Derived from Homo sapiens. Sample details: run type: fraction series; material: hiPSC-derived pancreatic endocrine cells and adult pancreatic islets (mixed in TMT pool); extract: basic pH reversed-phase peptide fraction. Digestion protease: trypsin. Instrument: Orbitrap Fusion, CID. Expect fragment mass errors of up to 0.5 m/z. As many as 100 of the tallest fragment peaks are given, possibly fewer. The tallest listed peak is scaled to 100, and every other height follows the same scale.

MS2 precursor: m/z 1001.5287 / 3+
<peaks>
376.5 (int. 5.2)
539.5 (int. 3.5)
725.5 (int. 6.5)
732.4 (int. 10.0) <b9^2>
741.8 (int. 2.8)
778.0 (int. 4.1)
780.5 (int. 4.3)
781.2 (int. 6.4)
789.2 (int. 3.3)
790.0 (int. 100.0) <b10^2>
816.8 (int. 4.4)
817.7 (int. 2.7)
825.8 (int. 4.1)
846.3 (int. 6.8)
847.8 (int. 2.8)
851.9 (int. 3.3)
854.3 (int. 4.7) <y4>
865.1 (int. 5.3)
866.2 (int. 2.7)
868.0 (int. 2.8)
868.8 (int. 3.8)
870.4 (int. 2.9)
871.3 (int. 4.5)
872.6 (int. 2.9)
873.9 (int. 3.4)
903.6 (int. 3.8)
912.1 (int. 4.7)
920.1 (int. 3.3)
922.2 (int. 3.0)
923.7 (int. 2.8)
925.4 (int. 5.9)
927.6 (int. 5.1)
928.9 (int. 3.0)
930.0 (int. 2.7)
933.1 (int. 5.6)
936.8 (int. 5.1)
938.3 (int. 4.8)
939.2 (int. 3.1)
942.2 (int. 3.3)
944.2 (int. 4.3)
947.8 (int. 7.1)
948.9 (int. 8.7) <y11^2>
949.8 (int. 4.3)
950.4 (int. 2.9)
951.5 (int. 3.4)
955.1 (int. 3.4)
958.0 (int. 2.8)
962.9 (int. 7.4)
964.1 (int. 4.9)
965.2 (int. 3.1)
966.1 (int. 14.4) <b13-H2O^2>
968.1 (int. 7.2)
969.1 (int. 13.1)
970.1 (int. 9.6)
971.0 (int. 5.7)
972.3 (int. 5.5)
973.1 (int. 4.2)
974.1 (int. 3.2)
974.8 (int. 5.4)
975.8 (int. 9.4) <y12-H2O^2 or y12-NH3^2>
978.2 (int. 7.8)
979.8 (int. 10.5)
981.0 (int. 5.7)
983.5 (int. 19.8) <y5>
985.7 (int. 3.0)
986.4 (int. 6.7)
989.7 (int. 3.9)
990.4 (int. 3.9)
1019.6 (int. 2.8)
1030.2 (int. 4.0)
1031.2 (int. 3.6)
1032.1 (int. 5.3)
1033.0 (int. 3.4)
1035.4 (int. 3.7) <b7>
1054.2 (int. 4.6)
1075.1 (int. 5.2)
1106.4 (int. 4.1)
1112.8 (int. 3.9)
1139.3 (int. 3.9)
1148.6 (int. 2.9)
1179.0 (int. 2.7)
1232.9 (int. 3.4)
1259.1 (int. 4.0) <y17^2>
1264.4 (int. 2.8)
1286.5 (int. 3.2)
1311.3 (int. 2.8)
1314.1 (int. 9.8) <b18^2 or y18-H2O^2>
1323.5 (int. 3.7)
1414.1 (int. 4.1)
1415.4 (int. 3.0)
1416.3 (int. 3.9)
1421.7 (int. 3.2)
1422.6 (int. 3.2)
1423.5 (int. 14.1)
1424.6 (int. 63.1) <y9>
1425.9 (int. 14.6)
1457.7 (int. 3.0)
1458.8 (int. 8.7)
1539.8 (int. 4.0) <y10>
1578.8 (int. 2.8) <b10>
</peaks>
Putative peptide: [TMT6plex]-QQYESVAAK[TMT6plex]N[Deamidated]LQEAEEWYK[TMT6plex]
Reliability: probable
PTMs: a TMT 6/10/11-plex tag on the N-terminus, a TMT 6/10/11-plex tag on K9, deamidation on N10 and a TMT 6/10/11-plex tag on K19 | Formula: C127[13C]12H211N28[15N]3O42 | Mass error: +0.0 ppm | Matched intensity: 39% | Bonds covered: 7 of 18 | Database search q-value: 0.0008 | Protein match: Vimentin (VIM, P08670)